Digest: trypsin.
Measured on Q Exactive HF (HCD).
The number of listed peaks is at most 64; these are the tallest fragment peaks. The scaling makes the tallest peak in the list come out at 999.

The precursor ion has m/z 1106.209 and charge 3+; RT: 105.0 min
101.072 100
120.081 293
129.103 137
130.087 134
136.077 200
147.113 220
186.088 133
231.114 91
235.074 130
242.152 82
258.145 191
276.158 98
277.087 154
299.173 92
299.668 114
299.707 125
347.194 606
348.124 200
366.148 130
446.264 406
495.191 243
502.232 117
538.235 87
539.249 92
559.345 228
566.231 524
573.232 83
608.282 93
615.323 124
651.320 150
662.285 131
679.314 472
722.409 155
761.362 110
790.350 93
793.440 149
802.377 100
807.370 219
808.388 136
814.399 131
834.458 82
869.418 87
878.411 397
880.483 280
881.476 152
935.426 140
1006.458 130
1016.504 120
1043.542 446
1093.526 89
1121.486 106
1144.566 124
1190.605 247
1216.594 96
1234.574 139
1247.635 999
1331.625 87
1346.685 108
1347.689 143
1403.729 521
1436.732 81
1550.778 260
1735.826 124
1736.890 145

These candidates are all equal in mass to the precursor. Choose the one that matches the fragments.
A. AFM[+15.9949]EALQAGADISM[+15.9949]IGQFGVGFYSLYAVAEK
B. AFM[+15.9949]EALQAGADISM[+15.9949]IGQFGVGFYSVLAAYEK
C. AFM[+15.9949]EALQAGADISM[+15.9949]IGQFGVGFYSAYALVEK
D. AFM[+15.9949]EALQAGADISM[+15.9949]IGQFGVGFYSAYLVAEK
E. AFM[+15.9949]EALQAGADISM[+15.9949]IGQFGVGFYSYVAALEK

Candidate D.

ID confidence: secure, 99%
What each peak is: 147.113 y1; 276.158 y2; 347.194 y3; 446.264 y4; 559.345 y5; 722.409 y6; 793.440 y7; 880.483 y8; 1043.542 y9; 1190.605 y10; 1247.635 y11; 1346.685 y12; 1403.729 y13; 1550.778 y14; 366.148 b3; 495.191 b4; 566.231 b5; 679.314 b6; 807.370 b7; 878.411 b8; 935.426 b9; 1006.458 b10; 1121.486 b11; 1234.574 b12; 129.103 y1-H2O; 130.087 y1-NH3; 258.145 y2-H2O; 615.323 y11-H2O 2+; 502.232 b5-CH4SO; 790.350 b7-NH3; 538.235 a5; 651.320 a6; 186.088 internal GQ; 235.074 internal SM[+15.9949]; 242.152 internal LQ; 277.087 internal M[+15.9949]E; 299.173 internal IGQ; 348.124 internal M[+15.9949]EA; 101.072 imm Q; 120.081 imm F; 136.077 imm Y; 1347.689 y12 M+1